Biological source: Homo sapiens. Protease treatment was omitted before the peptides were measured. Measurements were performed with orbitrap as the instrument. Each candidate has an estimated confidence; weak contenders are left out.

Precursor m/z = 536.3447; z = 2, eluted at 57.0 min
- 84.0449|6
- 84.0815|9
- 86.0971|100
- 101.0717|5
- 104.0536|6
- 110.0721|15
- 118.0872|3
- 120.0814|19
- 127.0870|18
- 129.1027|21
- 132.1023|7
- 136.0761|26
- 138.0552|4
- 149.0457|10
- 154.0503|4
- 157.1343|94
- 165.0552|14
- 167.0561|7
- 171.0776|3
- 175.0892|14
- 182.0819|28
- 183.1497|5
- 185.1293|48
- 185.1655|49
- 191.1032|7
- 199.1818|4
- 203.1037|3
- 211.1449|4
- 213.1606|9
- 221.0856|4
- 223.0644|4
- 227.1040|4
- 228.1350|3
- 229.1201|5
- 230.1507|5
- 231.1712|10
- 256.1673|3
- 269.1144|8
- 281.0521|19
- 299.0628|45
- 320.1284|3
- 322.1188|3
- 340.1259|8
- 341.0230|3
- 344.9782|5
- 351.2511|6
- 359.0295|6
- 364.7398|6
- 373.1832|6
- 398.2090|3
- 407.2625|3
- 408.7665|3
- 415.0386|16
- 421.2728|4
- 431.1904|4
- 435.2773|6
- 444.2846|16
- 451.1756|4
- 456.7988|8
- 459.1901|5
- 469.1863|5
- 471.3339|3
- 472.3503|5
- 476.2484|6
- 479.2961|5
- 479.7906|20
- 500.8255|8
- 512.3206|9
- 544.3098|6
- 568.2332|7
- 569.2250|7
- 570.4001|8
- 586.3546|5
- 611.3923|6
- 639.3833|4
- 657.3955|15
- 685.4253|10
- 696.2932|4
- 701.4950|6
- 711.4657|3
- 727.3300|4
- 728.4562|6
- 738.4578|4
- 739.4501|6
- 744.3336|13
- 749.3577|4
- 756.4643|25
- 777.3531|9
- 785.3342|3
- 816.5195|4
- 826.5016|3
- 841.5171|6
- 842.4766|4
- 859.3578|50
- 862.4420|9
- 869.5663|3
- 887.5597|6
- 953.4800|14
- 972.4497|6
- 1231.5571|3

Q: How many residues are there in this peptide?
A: 10 residues in total.

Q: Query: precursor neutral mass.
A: Neutral mass: 1070.675 Da; formula: (m/z − 1.00728) × 2.

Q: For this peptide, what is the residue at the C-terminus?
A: Leucine or isoleucine, written L/I.

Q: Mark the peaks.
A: 132.1023 = y_1 +L, 231.1712 = y_2 +V, 472.3503 = y_4 +KI, 701.4950 = y_6 +TK, 351.2511 = y_6++, 816.5195 = y_7 +D, 408.7665 = y_7++, 887.5597 = y_8 +A, 444.2846 = y_8++, 500.8255 = y_9++ +L, 185.1293 = b_2 +AL, 256.1673 = b_3 +A, 841.5171 = b_8, 213.1606 = y_2-H2O, 435.2773 = y_8-H2O++, 157.1343 = a_2, 471.3339 = TKKI internal, 84.0815 = imm K-NH3, 86.0971 = imm L/I

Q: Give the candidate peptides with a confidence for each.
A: ALADTKKIVL
P(correct): 99%
Other contenders: nothing close